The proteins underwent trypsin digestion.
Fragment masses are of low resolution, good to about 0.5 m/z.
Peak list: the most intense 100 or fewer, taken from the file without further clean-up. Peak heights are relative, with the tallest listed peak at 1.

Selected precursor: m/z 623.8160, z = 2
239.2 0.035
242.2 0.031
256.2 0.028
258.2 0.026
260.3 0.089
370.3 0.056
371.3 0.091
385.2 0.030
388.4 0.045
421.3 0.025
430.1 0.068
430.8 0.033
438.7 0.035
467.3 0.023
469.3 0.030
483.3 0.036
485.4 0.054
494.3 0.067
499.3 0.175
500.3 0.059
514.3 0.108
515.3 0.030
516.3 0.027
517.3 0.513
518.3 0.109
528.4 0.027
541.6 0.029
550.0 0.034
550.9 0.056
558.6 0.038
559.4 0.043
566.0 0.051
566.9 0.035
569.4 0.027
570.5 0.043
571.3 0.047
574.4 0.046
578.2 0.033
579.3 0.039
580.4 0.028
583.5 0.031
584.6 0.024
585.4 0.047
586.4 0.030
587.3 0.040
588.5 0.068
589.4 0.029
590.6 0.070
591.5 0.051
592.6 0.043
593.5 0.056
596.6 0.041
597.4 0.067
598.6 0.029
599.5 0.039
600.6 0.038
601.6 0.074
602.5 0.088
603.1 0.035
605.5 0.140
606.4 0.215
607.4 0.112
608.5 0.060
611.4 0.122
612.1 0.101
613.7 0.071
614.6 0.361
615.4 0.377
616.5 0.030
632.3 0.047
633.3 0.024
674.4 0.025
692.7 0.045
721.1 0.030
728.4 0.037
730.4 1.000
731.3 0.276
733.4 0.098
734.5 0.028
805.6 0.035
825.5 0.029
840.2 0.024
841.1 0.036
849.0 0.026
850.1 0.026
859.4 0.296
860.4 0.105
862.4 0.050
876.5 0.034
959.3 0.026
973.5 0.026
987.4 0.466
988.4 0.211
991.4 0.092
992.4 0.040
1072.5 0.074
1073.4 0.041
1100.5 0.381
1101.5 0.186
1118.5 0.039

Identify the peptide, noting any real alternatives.
VREETDEQLK
Probability: 0.99

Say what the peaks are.
260.3: y2+ +LK; 388.4: y3+ +Q; 517.3: y4+ +E; 632.3: y5+ +D; 733.4: y6+ +T; 862.4: y7+ +E; 991.4: y8+ +E; 256.2: b2+ +VR; 385.2: b3+ +E; 514.3: b4+ +E; 730.4: b6+ +TD; 859.4: b7+ +E; 987.4: b8+ +Q; 1100.5: b9+ +L; 242.2: y2-H2O+; 371.3: y3-NH3+; 499.3: y4-H2O+; 973.5: y8-H2O+; 239.2: b2-NH3+; 614.6: parent-H2O++; 515.3: b4+ iso1; 518.3: y4+ iso1; 633.3: y5+ iso1; 731.3: b6+ iso1; 734.5: y6+ iso1; 860.4: b7+ iso1; 988.4: b8+ iso1; 992.4: y8+ iso1; 1101.5: b9+ iso1

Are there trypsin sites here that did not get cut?
1 in total, after R2.

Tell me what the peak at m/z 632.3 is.
The peak at m/z 632.3 is y5+: the last 5 residues (DEQLK), charge 1+.